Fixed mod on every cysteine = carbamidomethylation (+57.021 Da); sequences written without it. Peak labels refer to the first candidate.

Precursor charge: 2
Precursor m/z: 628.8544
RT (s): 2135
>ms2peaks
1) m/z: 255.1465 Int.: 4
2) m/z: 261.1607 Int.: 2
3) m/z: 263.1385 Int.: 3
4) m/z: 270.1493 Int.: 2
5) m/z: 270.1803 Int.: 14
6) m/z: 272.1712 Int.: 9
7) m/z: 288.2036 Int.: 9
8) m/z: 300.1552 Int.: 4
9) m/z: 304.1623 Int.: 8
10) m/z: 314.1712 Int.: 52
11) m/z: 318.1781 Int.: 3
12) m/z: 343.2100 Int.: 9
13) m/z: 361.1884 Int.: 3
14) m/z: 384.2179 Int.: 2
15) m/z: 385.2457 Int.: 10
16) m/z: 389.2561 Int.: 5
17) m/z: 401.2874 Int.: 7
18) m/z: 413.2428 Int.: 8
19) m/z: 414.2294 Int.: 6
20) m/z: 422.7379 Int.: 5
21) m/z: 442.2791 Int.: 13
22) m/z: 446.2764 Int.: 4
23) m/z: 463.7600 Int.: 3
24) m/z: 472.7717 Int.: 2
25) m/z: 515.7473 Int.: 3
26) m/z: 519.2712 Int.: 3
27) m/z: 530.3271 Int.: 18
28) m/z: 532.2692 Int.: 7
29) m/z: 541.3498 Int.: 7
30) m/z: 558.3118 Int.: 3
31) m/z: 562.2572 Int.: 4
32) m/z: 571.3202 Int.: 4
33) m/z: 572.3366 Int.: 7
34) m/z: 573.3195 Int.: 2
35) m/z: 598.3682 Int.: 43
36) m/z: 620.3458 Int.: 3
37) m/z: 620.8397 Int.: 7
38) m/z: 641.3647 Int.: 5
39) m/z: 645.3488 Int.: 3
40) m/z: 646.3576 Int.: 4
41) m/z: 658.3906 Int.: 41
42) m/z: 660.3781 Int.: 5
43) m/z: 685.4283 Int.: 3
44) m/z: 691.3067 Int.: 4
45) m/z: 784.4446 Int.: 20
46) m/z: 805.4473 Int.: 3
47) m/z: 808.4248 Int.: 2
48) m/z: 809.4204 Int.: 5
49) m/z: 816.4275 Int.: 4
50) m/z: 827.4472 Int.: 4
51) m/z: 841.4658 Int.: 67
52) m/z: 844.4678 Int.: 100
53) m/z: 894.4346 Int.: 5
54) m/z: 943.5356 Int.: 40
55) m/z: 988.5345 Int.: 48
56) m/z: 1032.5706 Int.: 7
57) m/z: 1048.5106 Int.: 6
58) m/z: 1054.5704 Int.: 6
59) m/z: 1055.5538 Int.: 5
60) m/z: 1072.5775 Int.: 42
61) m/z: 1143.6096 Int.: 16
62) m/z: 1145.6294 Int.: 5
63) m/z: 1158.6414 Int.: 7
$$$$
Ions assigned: 288.2036: y2, 401.2874: y3, 530.3271: y4, 658.3906: y5, 844.4678: y6, 422.7379: y6^2, 943.5356: y7, 1072.5775: y8, 1143.6096: y9, 314.1712: b3, 413.2428: b4, 641.3647: y5-NH3, 827.4472: y6-NH3, 463.7600: y7-NH3^2, 1054.5704: y8-H2O, 1055.5538: y8-NH3, 385.2457: a4, 620.3458: p-NH3^2, 300.1552: AEV internal
Sequences that fit: {"LAEVWQELLR": "very high"}
Modifications: none; Elemental formula: C58H93N15O16; Calculated monoisotopic mass: 1255.6925 Da; Source protein: Non-ribosomal peptide synthetase/polyketide synthase (MXAN_3779, Q1D5W2); Organism: Myxococcus xanthus; Residues whose order the peaks leave open: L9-R10

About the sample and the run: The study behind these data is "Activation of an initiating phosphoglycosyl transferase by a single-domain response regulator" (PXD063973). This one is from Myxococcus xanthus DK 1622. Sample conditions: strain: DK1622 background; material: cells. Proteins were proteolysed with trypsin. Mass spectrometer Orbitrap Exploris 480, fragmentation HCD.